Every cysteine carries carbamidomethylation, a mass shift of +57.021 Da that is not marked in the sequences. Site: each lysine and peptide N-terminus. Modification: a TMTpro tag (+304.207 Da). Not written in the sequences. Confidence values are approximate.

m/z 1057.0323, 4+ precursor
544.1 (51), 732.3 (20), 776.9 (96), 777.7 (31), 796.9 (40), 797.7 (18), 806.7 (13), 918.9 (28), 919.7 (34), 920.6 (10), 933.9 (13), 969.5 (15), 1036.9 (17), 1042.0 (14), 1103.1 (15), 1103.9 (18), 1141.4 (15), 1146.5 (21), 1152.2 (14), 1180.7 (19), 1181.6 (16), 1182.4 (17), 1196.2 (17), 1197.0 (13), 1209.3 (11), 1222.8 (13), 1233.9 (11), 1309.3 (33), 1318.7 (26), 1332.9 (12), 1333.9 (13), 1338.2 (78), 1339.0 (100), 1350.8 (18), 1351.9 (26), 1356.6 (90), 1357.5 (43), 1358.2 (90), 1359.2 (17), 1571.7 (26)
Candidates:
1. QEMLLSLKPSEAPELDEDEGFGDWSQRPEQR: fairly high, 90%
Mods: only the fixed ones; Calculated mass: 4224.0930 Da; Explained intensity: 25%; Protein match: Lymphocyte-specific protein 1 (LSP1, P33241); Protein positions: 61-91; Order not shown by the fragments: Q1-L4, S6-K8, P9-D16, E17-D18, E19-R31
Ion assignments: b8++ 776.9; y8++ or b2-H2O 544.1; y13++ 796.9; b5 919.7; y15++ 918.9; y26+++ 1103.1; b4 806.7; b5 isotope 920.6

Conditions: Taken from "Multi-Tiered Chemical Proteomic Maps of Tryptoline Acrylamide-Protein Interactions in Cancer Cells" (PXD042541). This one is from Homo sapiens. Experimental condition: strain: Ramos; material: cells. The protease used was trypsin. Fragmentation method: CID. Low-resolution MS/MS; allow 0.5 m/z on fragment masses.